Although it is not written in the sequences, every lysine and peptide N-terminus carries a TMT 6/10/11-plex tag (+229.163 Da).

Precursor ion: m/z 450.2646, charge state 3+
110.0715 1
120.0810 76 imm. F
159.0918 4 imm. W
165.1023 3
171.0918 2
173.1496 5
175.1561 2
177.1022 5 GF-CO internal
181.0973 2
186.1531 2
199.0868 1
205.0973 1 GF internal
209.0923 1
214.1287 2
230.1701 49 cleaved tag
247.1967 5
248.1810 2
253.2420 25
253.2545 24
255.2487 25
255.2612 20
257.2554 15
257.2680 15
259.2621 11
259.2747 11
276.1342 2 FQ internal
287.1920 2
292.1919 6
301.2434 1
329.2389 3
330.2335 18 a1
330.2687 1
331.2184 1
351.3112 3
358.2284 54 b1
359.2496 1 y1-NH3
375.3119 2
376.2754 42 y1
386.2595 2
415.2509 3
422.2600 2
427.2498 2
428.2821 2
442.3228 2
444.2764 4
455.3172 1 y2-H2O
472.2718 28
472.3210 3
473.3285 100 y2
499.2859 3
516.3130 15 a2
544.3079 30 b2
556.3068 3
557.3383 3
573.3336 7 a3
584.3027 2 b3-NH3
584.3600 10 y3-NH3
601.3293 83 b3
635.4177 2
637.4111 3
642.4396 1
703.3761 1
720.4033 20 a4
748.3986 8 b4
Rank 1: QWGFQPK [fairly high, 95%]
Modified residues: only the fixed ones | Elemental formula: C59[13C]8H99N13[15N]2O14 | Mass error: +1.1 ppm | Backbone bonds with an ion: 6 of 6 | Order not fixed by the main ion series: none

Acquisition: Organism: Lathyrus oleraceus subsp. oleraceus. The sample: material: seed protein isolate. Digestion protease: trypsin. MS used: Q Exactive.